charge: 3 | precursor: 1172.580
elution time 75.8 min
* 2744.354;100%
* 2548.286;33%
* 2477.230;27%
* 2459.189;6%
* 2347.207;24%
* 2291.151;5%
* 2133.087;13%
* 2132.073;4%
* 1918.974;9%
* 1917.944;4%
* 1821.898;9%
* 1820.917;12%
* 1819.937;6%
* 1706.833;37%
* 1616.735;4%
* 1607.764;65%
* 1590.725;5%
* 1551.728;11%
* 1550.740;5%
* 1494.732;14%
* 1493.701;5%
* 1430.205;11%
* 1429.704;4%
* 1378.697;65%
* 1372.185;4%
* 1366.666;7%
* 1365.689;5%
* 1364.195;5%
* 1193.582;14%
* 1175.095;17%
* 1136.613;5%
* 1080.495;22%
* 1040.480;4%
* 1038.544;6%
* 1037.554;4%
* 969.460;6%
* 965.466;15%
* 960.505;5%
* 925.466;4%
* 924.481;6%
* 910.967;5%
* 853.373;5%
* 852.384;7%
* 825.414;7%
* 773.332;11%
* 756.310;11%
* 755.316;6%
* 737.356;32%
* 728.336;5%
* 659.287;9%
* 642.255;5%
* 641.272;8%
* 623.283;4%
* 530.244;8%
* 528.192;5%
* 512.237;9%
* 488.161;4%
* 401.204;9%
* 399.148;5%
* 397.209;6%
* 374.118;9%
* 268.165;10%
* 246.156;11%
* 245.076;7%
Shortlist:
  ATIDEENPVAEGSAGGVVIVGGN(+0.98)GKIDIDNTFEAR - confident, 98%
Formula: C149H239N41O57
Calculated monoisotopic mass: 3514.7064 Da
Intensity explained: 56%
Backbone bonds with an ion: 20 of 34
Protein's organism: Sordaria macrospora
Measured neutral mass: 3514.718 Da
Ions assigned: 245.08 DE internal | 246.16 y2 | 268.17 b3-H2O | 374.12 DEE internal | 397.21 PVAE internal | 401.20 b4 | 488.16 DEEN internal | 512.24 b5-H2O | 530.24 b5 | 641.27 b6-H2O | 659.29 b6 | 737.36 y6 | 755.32 b7-H2O | 756.31 b7-NH3 | 773.33 b7 | 852.38 y7 | 965.47 y8 | 969.46 b9 | 1040.48 b10 | 1080.50 y9 | 1193.58 y10 | 1372.19 y28++ | 1378.70 y12 | 1550.74 y14 | 1590.73 y15-NH3 | 1607.76 y15 | 1706.83 y16 | 1819.94 y17 | 1918.97 y18 | 2132.07 y21 | 2347.21 y24 | 2459.19 y25-NH3

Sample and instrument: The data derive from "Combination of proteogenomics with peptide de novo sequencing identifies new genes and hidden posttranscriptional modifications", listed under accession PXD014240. Sample species: Sordaria macrospora. Conditions of this sample: strain: R19027 (wild type); genotype: wild type; genome: PRJNA391581; material: mycelium; time: 7 days; medium: BMM liquid medium; method: trypsin digestion, pH 8. Enzyme: trypsin.